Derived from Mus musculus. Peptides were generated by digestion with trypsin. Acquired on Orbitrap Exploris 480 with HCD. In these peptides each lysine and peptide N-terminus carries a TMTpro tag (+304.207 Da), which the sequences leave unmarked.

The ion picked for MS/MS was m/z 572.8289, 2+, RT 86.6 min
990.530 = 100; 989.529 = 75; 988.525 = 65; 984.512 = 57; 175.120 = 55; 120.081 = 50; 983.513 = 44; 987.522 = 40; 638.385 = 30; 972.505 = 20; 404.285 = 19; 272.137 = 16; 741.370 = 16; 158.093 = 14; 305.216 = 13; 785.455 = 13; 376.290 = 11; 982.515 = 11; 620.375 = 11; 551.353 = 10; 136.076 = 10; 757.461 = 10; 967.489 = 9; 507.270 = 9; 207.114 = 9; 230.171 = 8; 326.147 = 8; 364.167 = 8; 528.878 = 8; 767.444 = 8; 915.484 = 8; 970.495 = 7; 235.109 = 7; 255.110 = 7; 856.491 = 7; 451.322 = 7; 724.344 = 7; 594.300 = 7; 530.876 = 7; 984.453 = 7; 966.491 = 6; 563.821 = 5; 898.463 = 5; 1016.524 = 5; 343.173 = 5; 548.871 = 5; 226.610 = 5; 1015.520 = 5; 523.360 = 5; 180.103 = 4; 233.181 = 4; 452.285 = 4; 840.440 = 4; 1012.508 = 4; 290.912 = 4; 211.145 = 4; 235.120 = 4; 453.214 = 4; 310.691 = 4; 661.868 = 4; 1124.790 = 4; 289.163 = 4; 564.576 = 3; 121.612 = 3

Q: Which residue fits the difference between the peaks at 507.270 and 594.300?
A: Observed 87.030, residue mass 87.032, matched to serine (S).

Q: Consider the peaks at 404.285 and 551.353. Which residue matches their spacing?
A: The difference is 147.068, which corresponds to phenylalanine (F), residue mass 147.068.

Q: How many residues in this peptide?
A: Number of residues: 7.

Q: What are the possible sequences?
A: VFSFANR - 99%

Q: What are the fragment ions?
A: 175.120 = y1 +R, 289.163 = y2 +N, 507.270 = y4 +FA, 594.300 = y5 +S, 741.370 = y6 +F, 404.285 = b1 +V, 551.353 = b2 +F, 638.385 = b3 +S, 785.455 = b4 +F, 856.491 = b5 +A, 158.093 = y1-17, 272.137 = y2-17, 343.173 = y3-17, 724.344 = y6-17, 620.375 = b3-18, 767.444 = b4-18, 376.290 = a1, 523.360 = a2, 757.461 = a4, 563.821 = precursor-18^2+, 453.214 = int. FSFA, 120.081 = F immonium, 305.216 = tag ion

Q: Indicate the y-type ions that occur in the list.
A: y1, y2, y4, y5 and y6.

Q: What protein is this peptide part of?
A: Bone morphogenetic protein receptor type-2 (Bmpr2, O35607), residues 231 to 237.

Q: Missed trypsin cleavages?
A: It has none.

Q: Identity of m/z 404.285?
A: Ion b1 is the peak at m/z 404.285: the first residue (V), charge 1+.